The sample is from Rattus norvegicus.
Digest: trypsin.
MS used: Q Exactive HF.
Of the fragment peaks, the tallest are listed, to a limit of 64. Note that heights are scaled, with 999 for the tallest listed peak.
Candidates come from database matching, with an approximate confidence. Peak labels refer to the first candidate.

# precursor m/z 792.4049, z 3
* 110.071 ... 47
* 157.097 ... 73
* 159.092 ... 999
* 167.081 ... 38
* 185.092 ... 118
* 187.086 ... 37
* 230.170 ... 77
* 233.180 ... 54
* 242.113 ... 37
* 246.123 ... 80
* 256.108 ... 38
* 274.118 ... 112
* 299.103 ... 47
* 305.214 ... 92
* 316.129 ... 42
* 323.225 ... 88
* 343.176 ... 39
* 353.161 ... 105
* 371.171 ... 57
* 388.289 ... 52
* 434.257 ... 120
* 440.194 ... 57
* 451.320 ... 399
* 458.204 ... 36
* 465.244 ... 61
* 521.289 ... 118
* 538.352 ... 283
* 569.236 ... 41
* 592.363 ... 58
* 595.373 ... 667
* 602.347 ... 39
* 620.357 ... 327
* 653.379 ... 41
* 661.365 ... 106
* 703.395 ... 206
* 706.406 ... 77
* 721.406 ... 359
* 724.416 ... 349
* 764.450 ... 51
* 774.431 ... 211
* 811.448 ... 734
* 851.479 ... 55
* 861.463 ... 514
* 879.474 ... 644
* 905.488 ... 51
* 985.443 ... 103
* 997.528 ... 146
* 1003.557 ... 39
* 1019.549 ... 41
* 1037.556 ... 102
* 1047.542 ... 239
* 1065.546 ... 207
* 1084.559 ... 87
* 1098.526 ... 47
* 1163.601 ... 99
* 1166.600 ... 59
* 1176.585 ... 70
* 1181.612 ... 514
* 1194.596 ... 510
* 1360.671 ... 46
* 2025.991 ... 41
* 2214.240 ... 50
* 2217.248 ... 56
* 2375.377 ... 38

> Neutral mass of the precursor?
(m/z − 1.00728) × 3 = 2374.193 Da.

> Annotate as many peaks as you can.
157.097: internal-PS-CO | 159.092: immonium W | 167.081: internal-PS-H2O | 185.092: internal-PS | 246.123: internal-SW-CO | 256.108: internal-SW-H2O | 274.118: internal-SW | 305.214: cleaved tag | 316.129: internal-WE | 353.161: internal-PSW-H2O | 371.171: internal-PSW | 434.257: b1 | 451.320: y1 | 458.204: internal-PSWS | 521.289: b2 | 538.352: y2 | 592.363: a3 | 595.373: y3 | 602.347: b3-H2O | 620.357: b3 | 703.395: b4-H2O | 706.406: y4-H2O | 721.406: b4 | 724.416: y4 | 774.431: b5-H2O | 811.448: y5 | 851.479: a6 | 861.463: b6-H2O | 879.474: b6 | 997.528: y6 | 1037.556: a7 | 1047.542: b7-H2O | 1065.546: b7 | 1084.559: y7 | 1163.601: y8-H2O | 1166.600: a8 | 1176.585: b8-H2O | 1181.612: y8 | 1194.596: b8 | 1360.671: b10-H2O

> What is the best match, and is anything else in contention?
[+304.2071]-ESVTASWEPSWSEGSK[+304.2071]
Estimated confidence: very high

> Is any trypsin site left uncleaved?
No site was missed.

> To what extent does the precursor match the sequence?
Error in ppm: -0.4 (calculated m/z 792.4052).

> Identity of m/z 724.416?
It is y4 at m/z 724.416: the last 4 residues (EGSK), charge 1+.

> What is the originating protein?
LIM domain 7 (Lmo7, A0ABK0LP56), residues 1320 to 1335 (other genes whose proteins hold it: 1).